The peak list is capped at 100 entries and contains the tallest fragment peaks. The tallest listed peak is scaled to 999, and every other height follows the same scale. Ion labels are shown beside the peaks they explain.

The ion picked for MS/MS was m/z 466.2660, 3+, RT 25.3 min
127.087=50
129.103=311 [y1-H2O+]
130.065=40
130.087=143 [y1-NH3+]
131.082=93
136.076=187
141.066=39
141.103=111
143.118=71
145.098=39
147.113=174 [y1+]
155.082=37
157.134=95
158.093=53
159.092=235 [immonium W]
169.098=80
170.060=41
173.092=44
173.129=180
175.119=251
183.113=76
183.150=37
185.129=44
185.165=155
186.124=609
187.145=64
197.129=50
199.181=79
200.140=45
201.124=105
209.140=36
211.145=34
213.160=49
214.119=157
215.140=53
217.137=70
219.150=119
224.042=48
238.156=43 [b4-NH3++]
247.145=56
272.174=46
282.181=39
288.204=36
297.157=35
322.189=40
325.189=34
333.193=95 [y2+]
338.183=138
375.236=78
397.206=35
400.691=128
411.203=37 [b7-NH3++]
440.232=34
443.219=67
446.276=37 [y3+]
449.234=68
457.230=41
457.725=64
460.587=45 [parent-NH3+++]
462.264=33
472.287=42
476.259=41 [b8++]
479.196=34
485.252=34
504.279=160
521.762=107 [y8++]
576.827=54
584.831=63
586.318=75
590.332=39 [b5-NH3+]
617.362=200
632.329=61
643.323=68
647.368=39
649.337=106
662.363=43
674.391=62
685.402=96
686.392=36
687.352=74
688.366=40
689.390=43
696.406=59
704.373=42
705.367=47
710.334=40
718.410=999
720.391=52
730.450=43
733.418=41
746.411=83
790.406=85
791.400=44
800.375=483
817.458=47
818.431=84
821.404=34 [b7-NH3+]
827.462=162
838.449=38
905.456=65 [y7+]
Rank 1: KLIHDGC(pam)LLWK, 0.40; else another sequence or form, 0.60
Measured neutral mass: 1395.776 Da

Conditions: Source organism: Homo sapiens. Recorded for this sample: strain: HEK-293T; material: cells; genotype: Flag empty vector; treatment: anti-Flag immunoprecipitation; time: 48 h after transfection; extract: Flag M2-agarose pull-down, SDS-PAGE. The digesting enzyme was trypsin. Acquired on Orbitrap Fusion Lumos with HCD.